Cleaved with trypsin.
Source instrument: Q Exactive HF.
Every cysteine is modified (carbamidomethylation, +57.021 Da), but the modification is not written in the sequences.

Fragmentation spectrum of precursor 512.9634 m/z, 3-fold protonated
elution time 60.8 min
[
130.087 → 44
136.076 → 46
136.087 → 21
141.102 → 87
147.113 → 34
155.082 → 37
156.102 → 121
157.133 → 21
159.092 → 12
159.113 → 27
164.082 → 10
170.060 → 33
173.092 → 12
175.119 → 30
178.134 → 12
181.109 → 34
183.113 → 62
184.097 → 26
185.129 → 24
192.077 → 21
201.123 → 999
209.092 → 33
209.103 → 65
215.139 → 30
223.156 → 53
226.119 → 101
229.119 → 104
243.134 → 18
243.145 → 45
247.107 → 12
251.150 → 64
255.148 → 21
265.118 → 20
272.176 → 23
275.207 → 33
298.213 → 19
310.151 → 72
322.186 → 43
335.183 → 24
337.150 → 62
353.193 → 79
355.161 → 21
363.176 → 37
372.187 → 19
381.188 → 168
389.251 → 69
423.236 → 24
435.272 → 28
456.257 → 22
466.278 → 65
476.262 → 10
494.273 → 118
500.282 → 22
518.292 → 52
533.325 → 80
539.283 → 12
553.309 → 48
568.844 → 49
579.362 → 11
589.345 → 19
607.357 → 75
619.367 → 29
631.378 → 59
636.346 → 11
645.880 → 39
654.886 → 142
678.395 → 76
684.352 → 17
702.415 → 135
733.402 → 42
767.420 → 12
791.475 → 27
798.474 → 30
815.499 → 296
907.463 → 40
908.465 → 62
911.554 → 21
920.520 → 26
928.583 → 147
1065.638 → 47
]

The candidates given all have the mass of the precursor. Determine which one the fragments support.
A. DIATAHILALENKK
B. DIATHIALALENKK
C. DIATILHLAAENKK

DIATAHILALENKK, choice A. Matched b and y ions per candidate: 14 for A, 11 for B and 8 for C.

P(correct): 0.99
Annotation: 130.087 (y(1)-NH3), 147.113 (y(1)), 155.082 (AT-H2O internal), 157.133 (IA-CO internal), 173.092 (AT internal), 181.109 (AH-CO internal), 185.129 (IA internal), 201.123 (a(2)), 209.103 (AH internal), 215.139 (LE-CO internal), 223.156 (HI-CO internal), 229.119 (b(2)), 243.134 (LE internal), 243.145 (NK internal), 251.150 (HI internal), 275.207 (y(2)), 298.213 (ILA internal), 310.151 (TAH internal), 322.186 (AHI internal), 372.187 (ENK internal), 381.188 (ATAH internal), 389.251 (y(3)), 423.236 (TAHI internal), 435.272 (AHIL internal), 500.282 (y(4)-H2O), 518.292 (y(4)), 533.325 (y(9)++), 568.844 (y(10)++), 619.367 (y(11)++), 631.378 (y(5)), 645.880 (y(12)-H2O++), 654.886 (y(12)++), 702.415 (y(6)), 798.474 (y(7)-NH3), 815.499 (y(7)), 911.554 (y(8)-NH3), 928.583 (y(8)), 1065.638 (y(9))